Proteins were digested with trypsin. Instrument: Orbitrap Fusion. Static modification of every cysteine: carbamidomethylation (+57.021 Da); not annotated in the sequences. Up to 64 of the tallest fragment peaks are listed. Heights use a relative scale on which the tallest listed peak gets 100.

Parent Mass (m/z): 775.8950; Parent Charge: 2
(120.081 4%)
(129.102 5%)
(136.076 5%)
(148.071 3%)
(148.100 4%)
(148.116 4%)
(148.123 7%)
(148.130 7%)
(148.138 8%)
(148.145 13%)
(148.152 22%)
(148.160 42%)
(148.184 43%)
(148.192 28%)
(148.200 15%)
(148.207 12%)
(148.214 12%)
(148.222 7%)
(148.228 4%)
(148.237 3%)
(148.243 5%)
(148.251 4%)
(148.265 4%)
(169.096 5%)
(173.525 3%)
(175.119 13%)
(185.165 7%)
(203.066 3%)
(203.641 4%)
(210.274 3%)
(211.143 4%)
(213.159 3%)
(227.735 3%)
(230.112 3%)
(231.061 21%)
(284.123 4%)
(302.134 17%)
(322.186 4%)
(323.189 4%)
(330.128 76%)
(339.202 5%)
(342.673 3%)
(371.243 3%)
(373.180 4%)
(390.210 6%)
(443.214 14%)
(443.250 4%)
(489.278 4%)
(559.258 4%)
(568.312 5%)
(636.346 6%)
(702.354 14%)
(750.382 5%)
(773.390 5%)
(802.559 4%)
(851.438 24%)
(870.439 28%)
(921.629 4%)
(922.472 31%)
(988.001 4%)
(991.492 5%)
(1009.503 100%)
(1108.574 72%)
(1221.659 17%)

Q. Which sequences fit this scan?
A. {"DDVIVSATNFVSQR": "99%"}

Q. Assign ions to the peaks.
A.
Imm-F: 120.081
y1: 175.119
int. VI-CO: 185.165
a2: 203.066
int. VI: 213.159
b2: 231.061
a3: 302.134
b3: 330.128
y3-NH3: 373.180
y3: 390.210
b4: 443.214
y4: 489.278
y5: 636.346
y6: 750.382
y7: 851.438
y8: 922.472
y9-H2O: 991.492
y9: 1009.503
y10: 1108.574
y11: 1221.659

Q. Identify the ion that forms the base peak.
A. What appears at m/z 1009.503 is y9, namely the last 9 residues (SATNFVSQR), charge 1+.

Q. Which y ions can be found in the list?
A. y1, y3, y4, y5, y6, y7, y8, y9, y10 and y11.